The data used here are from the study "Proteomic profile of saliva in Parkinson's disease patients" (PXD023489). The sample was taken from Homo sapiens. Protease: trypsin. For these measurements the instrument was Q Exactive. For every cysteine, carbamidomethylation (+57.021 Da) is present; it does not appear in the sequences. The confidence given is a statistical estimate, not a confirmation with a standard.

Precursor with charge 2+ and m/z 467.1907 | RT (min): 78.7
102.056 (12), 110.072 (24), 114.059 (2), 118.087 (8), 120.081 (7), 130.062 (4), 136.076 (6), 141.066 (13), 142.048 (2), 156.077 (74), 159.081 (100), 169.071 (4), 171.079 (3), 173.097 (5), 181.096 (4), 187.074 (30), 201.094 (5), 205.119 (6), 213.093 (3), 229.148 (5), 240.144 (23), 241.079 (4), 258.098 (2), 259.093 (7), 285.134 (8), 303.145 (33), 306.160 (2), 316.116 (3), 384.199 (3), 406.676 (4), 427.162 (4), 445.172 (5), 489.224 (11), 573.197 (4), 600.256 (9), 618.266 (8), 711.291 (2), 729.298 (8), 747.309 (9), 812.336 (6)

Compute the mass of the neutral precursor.
(m/z − 1.00728) × 2 = 932.367 Da.

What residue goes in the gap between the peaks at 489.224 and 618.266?
It works out to 129.042, which fits glutamate (E) (residue mass 129.043).

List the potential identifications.
DAEEWFH
ID confidence: near certain, 99%

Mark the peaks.
mz,ion
156.077,y1+
303.145,y2+
489.224,y3+
618.266,y4+
747.309,y5+
187.074,b2+
316.116,b3+
285.134,y2-H2O+
600.256,y4-H2O+
729.298,y5-H2O+
259.093,internal EE
427.162,internal EEW-H2O
445.172,internal EEW
102.056,imm. E
110.072,imm. H
120.081,imm. F

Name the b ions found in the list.
b2 and b3.